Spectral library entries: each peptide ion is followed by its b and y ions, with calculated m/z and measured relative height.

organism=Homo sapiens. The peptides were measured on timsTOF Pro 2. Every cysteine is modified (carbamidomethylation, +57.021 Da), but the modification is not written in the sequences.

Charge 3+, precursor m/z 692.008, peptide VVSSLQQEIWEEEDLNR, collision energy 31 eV
BEGIN PEAKS
199.144, 458 b2
402.246, 333 y3
517.273, 562 y4
545.744, 647 y8^2
602.286, 438 y9^2
614.351, 78 b6
646.315, 1000 y5
730.836, 458 y11^2
742.409, 366 b7
775.358, 811 y6
794.866, 516 y12^2
851.408, 582 y13^2
871.452, 751 b8
894.924, 412 y14^2
904.401, 673 y7
938.440, 346 y15^2
984.536, 490 b9
1090.480, 536 y8
1170.615, 222 b10
1203.564, 340 y9
1299.658, 190 b11
1460.665, 281 y11
END PEAKS

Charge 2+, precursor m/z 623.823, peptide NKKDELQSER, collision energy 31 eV
BEGIN PEAKS
243.145, 362 b2
391.194, 343 y3
486.267, 225 b4
519.252, 268 y4
615.310, 1000 b5
632.336, 319 y5
728.394, 333 b6
761.379, 230 y6
876.406, 324 y7
1004.501, 136 y8
1072.527, 122 b9
END PEAKS

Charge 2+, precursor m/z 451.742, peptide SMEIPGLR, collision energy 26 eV
BEGIN PEAKS
219.080, 109 b2
288.203, 107 y2
345.224, 130 y3
348.122, 230 b3
442.277, 604 y4
461.206, 139 b4
555.361, 320 y5
684.404, 1000 y6
815.444, 124 y7
END PEAKS